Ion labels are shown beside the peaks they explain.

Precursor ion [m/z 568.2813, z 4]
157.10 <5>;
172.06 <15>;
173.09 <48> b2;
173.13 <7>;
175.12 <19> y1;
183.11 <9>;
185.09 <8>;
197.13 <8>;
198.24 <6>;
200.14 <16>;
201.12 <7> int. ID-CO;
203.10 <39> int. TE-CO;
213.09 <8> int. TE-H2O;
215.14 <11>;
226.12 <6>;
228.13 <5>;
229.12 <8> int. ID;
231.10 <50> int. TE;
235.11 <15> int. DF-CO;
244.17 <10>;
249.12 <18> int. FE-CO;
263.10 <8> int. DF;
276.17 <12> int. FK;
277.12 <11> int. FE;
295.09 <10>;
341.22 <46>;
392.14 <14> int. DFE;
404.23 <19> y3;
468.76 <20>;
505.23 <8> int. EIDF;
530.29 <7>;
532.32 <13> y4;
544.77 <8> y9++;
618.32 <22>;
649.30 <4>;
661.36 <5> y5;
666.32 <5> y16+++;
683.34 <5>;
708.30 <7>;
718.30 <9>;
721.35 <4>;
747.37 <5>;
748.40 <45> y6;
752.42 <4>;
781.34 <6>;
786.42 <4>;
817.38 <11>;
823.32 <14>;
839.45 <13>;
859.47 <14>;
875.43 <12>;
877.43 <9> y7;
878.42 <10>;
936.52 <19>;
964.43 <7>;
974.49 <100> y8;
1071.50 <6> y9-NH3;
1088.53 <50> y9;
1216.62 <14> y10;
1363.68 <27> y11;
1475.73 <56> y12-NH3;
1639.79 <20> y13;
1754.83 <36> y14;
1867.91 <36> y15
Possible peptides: {"TATEIDFEFKNPESEKTQR": 0.99}
Chemical formula: C98H152N26O36
Calculated mass: 2269.0863 Da
Bonds covered: 15 of 18
Protein's organism: Sordaria macrospora
Precursor neutral mass: 2269.096 Da

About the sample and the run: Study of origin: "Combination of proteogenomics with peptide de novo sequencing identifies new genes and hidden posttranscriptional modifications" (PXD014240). Sample organism: Sordaria macrospora. Sample details: strain: R19027 (wild type); genotype: wild type; genome: PRJNA391581; material: mycelium; time: 7 days; medium: BMM liquid medium; method: trypsin digestion, pH 8. The enzyme used for digestion was trypsin.